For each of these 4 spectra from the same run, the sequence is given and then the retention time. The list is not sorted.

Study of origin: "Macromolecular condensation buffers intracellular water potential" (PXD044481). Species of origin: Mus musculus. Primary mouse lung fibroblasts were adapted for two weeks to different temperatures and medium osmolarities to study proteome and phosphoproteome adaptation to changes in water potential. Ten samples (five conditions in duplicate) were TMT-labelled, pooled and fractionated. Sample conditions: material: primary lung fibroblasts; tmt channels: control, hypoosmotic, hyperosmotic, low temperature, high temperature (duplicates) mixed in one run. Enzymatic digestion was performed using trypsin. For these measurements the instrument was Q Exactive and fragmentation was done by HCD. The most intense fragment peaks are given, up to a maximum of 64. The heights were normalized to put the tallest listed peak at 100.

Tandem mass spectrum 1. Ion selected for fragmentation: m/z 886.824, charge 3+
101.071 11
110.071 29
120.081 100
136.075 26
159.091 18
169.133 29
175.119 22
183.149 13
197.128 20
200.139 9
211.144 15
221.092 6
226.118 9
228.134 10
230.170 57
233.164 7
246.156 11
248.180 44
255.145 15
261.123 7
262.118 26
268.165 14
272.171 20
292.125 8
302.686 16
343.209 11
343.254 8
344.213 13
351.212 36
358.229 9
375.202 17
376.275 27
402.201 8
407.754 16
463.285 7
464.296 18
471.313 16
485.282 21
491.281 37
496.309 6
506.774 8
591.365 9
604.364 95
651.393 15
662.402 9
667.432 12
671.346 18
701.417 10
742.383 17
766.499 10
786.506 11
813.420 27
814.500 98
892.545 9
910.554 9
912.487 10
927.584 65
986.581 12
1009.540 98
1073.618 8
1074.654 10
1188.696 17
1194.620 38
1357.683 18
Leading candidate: [+229.1629]-NFLPILFNLYGQPVAAGEAAAPR - 99%
Peak labels: 120.081 (F immonium) | 1009.540 (y11) | 814.500 (b5) | 604.364 (b3) | 927.584 (b6) | 230.170 (cleaved tag) | 1194.620 (y13) | 491.281 (b2) | 169.133 (int PV-CO) | 813.420 (y9) | 262.118 (int FN) | 136.075 (Y immonium) | 175.119 (y1) | 485.282 (y5) | 272.171 (y2) | 197.128 (int PV) | 1357.683 (y14) | 671.346 (y7) | 742.383 (y8) | 1188.696 (b8) | 375.202 (int LFN) | 255.145 (y2-NH3) | 211.144 (int LP) | 268.165 (int PVA) | 183.149 (int LP-CO) | 344.213 (b1) | 786.506 (a5) | 101.071 (Q immonium) | 343.209 (y3) | 228.134 (int NL) | 701.417 (b4) | 912.487 (y10) | 1074.654 (b7) | 200.139 (int NL-CO) | 910.554 (b6-NH3) | 226.118 (int QP) | 463.285 (a2) | 221.092 (int YG)
tR = 148.2 min

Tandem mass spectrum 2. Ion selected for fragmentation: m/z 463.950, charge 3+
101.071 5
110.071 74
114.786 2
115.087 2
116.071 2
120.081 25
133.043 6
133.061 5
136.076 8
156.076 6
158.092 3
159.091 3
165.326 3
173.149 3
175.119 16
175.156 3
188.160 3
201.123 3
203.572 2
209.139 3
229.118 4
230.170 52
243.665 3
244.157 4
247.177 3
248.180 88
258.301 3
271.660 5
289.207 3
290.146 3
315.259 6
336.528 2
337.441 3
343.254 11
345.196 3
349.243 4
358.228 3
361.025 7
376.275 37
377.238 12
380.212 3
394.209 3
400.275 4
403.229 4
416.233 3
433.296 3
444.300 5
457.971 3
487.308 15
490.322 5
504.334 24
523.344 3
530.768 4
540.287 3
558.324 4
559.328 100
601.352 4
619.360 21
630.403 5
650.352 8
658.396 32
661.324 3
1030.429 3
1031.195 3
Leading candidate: [+229.1629]-ITDVLDQK[+229.1629] - 99%
Peak labels: 559.328 (b3) | 230.170 (cleaved tag) | 376.275 (y1) | 658.396 (b4) | 504.334 (y2) | 619.360 (y3) | 487.308 (y2-NH3) | 343.254 (b1) | 315.259 (a1) | 444.300 (b2) | 101.071 (Q immonium) | 630.403 (a4) | 244.157 (y2-NH3++) | 601.352 (y3-H2O)
tR = 108.3 min

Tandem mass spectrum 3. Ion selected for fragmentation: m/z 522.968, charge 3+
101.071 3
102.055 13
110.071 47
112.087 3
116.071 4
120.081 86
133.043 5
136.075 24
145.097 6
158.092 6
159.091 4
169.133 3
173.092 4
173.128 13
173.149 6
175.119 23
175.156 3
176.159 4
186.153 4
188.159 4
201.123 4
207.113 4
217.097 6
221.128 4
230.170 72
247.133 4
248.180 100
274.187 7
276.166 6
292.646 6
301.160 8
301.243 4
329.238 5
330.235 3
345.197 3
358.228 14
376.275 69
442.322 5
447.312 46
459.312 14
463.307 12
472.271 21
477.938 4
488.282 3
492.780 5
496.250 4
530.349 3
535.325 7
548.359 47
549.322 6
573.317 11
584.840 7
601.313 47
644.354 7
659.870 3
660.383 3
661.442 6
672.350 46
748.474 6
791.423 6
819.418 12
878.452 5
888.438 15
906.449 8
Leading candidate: [+229.1629]-QNEAFSLTAK[+229.1629] - 99%
Peak labels: 120.081 (F immonium) | 230.170 (cleaved tag) | 376.275 (y1) | 548.359 (y3) | 601.313 (b3) | 672.350 (b4) | 447.312 (y2) | 472.271 (b2) | 888.438 (b6-H2O) | 358.228 (b1) | 102.055 (E immonium) | 173.128 (int SL-CO) | 819.418 (b5) | 573.317 (a3) | 906.449 (b6) | 644.354 (a4) | 661.442 (y4) | 791.423 (a5) | 145.097 (int TA-CO) | 748.474 (y5) | 878.452 (a6) | 201.123 (int SL) | 173.092 (int TA) | 101.071 (Q immonium) | 530.349 (y3-H2O) | 330.235 (a1)
tR = 91.1 min

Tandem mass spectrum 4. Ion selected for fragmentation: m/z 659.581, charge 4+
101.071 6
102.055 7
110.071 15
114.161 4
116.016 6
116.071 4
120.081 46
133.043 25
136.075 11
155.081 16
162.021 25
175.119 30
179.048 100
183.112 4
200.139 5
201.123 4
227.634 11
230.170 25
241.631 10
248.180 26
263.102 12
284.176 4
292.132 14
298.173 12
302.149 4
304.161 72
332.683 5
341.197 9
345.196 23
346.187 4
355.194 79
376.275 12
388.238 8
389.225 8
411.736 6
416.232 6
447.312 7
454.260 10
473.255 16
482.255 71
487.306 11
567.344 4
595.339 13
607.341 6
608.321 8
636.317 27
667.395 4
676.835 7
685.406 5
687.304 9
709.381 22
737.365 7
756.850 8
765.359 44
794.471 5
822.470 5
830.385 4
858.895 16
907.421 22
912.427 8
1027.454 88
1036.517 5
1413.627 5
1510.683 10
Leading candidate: [+229.1629]-DHINLPGFC[+57.0215]GQNPLRGPNDER - 99%
Peak labels: 355.194 (b4++) | 304.161 (y2) | 482.255 (b2) | 120.081 (F immonium) | 175.119 (y1) | 230.170 (cleaved tag) | 133.043 (C(cam) immonium) | 345.196 (b1) | 907.421 (y16++) | 709.381 (b4) | 858.895 (y15++) | 155.081 (int PG) | 110.071 (H immonium) | 595.339 (b3) | 298.173 (b3++) | 241.631 (b2++) | 454.260 (a2) | 687.304 (y6) | 756.850 (y13++) | 102.055 (E immonium) | 676.835 (y12++) | 411.736 (b5++) | 101.071 (Q immonium) | 1036.517 (y9-NH3) | 822.470 (b5) | 794.471 (a5) | 302.149 (int PGF) | 830.385 (y14++) | 567.344 (a3) | 346.187 (b4-H2O++)
tR = 106.4 min